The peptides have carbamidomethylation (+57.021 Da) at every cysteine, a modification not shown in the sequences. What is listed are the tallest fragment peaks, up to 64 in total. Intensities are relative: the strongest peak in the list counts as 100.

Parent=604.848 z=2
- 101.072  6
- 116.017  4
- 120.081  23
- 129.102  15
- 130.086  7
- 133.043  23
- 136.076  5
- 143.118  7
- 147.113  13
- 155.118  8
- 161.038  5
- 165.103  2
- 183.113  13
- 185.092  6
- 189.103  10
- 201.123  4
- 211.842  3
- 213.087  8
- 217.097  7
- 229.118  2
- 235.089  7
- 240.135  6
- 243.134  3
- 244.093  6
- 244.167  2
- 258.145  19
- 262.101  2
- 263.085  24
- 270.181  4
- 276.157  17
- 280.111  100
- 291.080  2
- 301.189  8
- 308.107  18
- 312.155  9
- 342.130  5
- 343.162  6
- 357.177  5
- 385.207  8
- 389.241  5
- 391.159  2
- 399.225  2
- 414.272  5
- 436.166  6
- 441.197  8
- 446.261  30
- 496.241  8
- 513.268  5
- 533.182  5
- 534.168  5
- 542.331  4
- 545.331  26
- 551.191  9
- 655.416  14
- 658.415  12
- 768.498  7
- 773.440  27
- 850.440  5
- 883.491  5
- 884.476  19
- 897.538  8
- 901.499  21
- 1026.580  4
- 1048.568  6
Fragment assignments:
| m/z | ion |
|---|---|
| 101.07 | immonium Q |
| 129.10 | y1-H2O |
| 130.09 | y1-NH3 |
| 147.11 | y1 |
| 155.12 | a2 |
| 165.10 | b2-H2O |
| 183.11 | b2 |
| 244.17 | y2 |
| 301.19 | y3 |
| 312.16 | b3 |
| 414.27 | y4 |
| 441.20 | b4 |
| 542.33 | y5 |
| 655.42 | y6 |
| 768.50 | y7 |
| 897.54 | y8 |
| 1026.58 | y9 |
Hits:
1) (+26.02)-VGEEILQLGPK (85%)
Monoisotopic mass: 1207.6812 Da; Explained intensity: 20%; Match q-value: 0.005; Measured neutral mass: 1207.681 Da

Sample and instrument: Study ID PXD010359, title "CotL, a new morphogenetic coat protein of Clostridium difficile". Source organism: Clostridioides difficile 630. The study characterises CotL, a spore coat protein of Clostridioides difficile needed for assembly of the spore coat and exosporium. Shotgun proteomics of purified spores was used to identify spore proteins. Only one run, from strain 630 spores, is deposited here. Protein cleavage by trypsin. Instrument: Q Exactive HF, HCD.